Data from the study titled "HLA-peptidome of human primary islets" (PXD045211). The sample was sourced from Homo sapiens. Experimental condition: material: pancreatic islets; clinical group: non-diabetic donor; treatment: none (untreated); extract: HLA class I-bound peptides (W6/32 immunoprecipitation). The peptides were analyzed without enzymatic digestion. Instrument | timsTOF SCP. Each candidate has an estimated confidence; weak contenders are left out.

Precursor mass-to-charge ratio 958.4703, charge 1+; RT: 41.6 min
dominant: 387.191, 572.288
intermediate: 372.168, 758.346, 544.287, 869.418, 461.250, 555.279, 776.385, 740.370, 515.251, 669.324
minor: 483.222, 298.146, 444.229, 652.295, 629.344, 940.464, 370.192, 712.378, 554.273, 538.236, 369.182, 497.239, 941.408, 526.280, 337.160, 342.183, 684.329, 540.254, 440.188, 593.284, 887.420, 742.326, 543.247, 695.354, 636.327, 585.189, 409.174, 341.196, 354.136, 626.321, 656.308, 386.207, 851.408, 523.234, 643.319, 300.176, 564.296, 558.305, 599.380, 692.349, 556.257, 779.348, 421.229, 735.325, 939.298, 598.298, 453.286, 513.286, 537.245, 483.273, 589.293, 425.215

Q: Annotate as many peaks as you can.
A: 515.251: y5, 758.346: y7, 387.191: b3, 444.229: b4, 572.288: b5, 669.324: b6, 740.370: b7, 869.418: b8, 369.182: y4-H2O, 497.239: y5-H2O, 554.273: b5-H2O, 652.295: b6-NH3, 851.408: b8-H2O, 544.287: a5, 712.378: a7, 940.464: p-H2O, 941.408: p-NH3, 300.176: internal LW, 372.168: internal WGQ

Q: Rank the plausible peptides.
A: SLWGQPAEA
Chance of being right: 0.99
Other contenders: -

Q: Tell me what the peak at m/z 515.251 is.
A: You are looking at y5 at m/z 515.251, which corresponds to the last 5 residues (QPAEA), charge 1+.

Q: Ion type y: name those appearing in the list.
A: y5 and y7.

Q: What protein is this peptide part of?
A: Collagen alpha-5(IV) chain (COL4A5, P29400), residues 18 to 26.